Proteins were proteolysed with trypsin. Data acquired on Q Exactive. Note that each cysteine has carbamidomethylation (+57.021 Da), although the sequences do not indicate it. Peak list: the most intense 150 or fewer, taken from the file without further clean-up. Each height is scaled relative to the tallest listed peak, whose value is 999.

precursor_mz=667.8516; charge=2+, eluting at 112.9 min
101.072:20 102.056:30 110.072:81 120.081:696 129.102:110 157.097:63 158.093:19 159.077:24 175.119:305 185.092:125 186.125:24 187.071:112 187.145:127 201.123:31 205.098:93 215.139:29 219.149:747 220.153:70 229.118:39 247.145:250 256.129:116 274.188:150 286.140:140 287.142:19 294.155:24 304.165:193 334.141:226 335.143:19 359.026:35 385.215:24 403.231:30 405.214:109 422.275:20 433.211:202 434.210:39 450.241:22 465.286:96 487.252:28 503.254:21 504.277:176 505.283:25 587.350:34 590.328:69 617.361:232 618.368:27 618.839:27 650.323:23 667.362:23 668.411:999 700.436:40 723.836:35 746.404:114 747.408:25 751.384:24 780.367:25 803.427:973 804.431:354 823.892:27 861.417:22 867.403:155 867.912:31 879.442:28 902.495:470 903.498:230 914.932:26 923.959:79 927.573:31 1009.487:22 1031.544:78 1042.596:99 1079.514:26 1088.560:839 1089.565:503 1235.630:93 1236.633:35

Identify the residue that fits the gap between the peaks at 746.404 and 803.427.
It works out to 57.023, which fits glycine (G) (residue mass 57.021).

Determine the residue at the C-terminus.
The residue is arginine (R).

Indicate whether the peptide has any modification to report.
Nope.

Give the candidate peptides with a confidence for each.
VFGEVGEITEVR
Estimated probability: 99%

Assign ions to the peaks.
{"803.427": "y7", "1088.560": "y10", "219.149": "a2", "120.081": "Imm-F", "1089.565": "y10 iso1", "902.495": "y8", "804.431": "y7 iso1", "175.119": "y1", "247.145": "b2", "617.361": "y5", "903.498": "y8 iso1", "334.141": "int. FGE", "433.211": "b4", "304.165": "b3", "504.277": "y4", "274.188": "y2", "286.140": "int. GEV", "187.145": "int. IT-CO", "746.404": "y6", "187.071": "int. GE", "405.214": "a4", "205.098": "int. FG", "1235.630": "y11", "1031.544": "y9", "220.153": "a2 iso1", "229.118": "int. EV", "434.210": "b4 iso1", "1236.633": "y11 iso1", "201.123": "int. EV-CO", "102.056": "Imm-E", "403.231": "y3", "215.139": "int. IT", "487.252": "y4-NH3", "618.368": "y5 iso1", "747.408": "y6 iso1", "505.283": "y4 iso1", "159.077": "int. GE-CO", "335.143": "int. FGE iso1", "287.142": "int. GEV iso1", "158.093": "y1-NH3"}
Likely co-fragmented peptide: VGHDNLIGEIIR (2+), giving b2 157.097, b3 294.155, y5 587.350, y6 700.436, y9 1042.596